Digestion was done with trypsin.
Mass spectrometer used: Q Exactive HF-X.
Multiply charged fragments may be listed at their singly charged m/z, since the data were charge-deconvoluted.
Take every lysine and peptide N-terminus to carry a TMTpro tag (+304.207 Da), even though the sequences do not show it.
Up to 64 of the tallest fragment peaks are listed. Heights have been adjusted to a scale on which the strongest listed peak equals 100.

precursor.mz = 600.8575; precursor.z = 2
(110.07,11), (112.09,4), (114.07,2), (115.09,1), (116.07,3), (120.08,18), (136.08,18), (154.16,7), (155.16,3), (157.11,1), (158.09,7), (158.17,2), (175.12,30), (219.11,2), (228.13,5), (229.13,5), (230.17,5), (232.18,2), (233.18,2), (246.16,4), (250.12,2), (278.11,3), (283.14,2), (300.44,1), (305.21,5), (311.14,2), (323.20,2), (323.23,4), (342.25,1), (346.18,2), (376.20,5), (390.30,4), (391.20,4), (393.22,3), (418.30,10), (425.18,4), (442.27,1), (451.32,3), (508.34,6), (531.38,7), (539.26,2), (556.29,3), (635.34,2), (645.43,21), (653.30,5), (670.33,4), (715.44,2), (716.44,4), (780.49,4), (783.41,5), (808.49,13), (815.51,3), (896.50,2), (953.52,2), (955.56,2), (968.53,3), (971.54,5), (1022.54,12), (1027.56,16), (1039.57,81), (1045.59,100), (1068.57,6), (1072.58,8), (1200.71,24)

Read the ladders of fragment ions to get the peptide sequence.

For precursor m/z 600.8575 and charge 2+: neutral mass 1199.700 Da.

y ladder as read from the C-terminus, with water plus a proton (19.018) as the base:
y1 175.12: +156.10 = R
y2 246.16: +71.04 = A
y3 393.22: +147.06 = F
y4 556.29: +163.07 = Y
y5 670.33: +114.04 = N
y6 783.41: +113.08 = L/I
Delta mass, final y ion to intact peptide (MH+): 417.30 = L/I with the terminal +304.21

b series from the N-terminal end, starting value H+ (1.007):
b1 418.30: +417.29 = L/I with the terminal +304.21
b2 531.38: +113.08 = L/I
b3 645.43: +114.05 = N
b4 808.49: +163.06 = Y
b5 955.56: +147.07 = F
Spacing between the final b ion and MH+ minus water: 227.14 = a gap consistent with A + R, or L/I + N, or Q + V

The assignment is LLNYFAR, and calculation gives its mass as 1199.699 Da. Telling L from I takes more than these masses.

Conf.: 0.99
Matched peaks:
112.09  imm R-NH3
120.08  imm F
136.08  imm Y
157.11  y1-H2O
158.09  y1-NH3
175.12  y1
229.13  y2-NH3
246.16  y2
305.21  cleaved tag
376.20  y3-NH3
390.30  a1
391.20  internal LNY
393.22  y3
418.30  b1
425.18  internal NYF
531.38  b2
539.26  y4-NH3
556.29  y4
645.43  b3
653.30  y5-NH3
670.33  y5
780.49  a4
783.41  y6
808.49  b4
955.56  b5
1200.71  prec